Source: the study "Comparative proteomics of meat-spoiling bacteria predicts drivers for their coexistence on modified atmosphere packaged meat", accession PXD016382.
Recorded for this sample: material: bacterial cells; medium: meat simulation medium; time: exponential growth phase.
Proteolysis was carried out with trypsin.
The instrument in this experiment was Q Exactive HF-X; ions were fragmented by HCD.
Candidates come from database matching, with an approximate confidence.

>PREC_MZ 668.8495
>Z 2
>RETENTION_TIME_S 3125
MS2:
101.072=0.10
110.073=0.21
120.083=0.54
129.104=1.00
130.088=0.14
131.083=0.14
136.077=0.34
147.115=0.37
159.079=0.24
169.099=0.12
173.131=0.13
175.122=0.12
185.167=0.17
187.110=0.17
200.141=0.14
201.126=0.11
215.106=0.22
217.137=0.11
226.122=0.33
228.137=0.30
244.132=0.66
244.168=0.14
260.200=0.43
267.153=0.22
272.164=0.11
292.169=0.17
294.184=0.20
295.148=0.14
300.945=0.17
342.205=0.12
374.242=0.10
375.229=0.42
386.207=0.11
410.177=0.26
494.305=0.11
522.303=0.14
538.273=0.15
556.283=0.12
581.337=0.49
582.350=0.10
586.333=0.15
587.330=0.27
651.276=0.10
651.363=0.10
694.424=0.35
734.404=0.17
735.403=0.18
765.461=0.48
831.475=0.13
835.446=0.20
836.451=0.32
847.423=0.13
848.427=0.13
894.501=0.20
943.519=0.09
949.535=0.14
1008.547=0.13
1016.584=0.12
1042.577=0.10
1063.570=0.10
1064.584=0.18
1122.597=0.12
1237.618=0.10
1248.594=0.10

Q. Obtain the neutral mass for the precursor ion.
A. Subtract 1.00728 from the m/z and multiply the result by 2: 1335.684 Da.

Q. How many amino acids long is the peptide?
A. The peptide is 12 residues long.

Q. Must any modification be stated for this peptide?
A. Yes, list deamidation on N2.

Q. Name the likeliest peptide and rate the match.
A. VN(+0.98)NNEAISSLFK
Confidence: 99%

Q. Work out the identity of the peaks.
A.
* 147.12 = y1
* 294.18 = y2
* 494.31 = y4
* 581.34 = y5
* 694.42 = y6
* 765.46 = y7
* 894.50 = y8
* 1008.55 = y9
* 1122.60 = y10
* 1237.62 = y11
* 215.11 = b2
* 129.10 = y1-H2O
* 130.09 = y1-NH3
* 187.11 = a2
* 272.16 = internal AIS
* 120.08 = imm(F)

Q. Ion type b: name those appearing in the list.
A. b2.

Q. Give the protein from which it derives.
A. Ribose-phosphate pyrophosphokinase (prs, A0AB35G0R1, Leuconostoc gelidum), residues 307 to 318; number of other genes with the same peptide: 1.

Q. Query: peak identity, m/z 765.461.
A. The peak at m/z 765.461 belongs to y7, i.e. the last 7 residues (AISSLFK), charge 1+.